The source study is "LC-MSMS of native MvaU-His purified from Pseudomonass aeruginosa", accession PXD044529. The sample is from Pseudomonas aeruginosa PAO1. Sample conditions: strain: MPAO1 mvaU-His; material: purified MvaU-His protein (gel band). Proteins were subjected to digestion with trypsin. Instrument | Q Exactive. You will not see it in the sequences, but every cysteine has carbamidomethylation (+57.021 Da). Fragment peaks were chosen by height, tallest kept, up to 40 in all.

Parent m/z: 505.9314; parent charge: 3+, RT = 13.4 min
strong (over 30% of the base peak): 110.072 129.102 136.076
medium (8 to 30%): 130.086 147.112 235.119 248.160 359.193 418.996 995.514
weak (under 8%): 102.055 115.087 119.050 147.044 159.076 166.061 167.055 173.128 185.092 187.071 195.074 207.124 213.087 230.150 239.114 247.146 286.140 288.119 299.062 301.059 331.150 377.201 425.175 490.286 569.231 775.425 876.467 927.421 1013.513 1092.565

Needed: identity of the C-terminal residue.
Lysine [K].

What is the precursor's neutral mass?
Evaluating 3 × (m/z − 1.00728) gives 1514.772 Da.

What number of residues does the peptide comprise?
13 amino acid residues.

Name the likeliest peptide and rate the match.
YKNPHTGEVIETK
Probability correct: 0.99

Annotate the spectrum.
129.102 [y1-H2O+] | 136.076 [imm Y] | 110.072 [imm H] | 248.160 [y2+] | 235.119 [internal-PH] | 130.086 [y1-NH3+] | 147.112 [y1+] | 995.514 [y9-H2O+] | 359.193 [y3-H2O+] | 102.055 [imm E] | 230.150 [y2-H2O+] | 876.467 [y8+] | 239.114 [internal-HT] | 288.119 [internal-TGE] | 1013.513 [y9+] | 159.076 [internal-TG] | 187.071 [internal-GE] | 207.124 [internal-PH-CO] | 490.286 [y4+] | 775.425 [y7+] | 377.201 [y3+] | 286.140 [internal-GEV] | 1092.565 [y10-H2O+] | 927.421 [b8+] | 425.175 [internal-HTGE]

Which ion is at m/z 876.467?
The m/z 876.467 peak is y8+, meaning the last 8 residues (TGEVIETK), charge 1+.

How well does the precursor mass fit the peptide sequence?
Against the calculated m/z of 505.9316, the error is -0.4 ppm.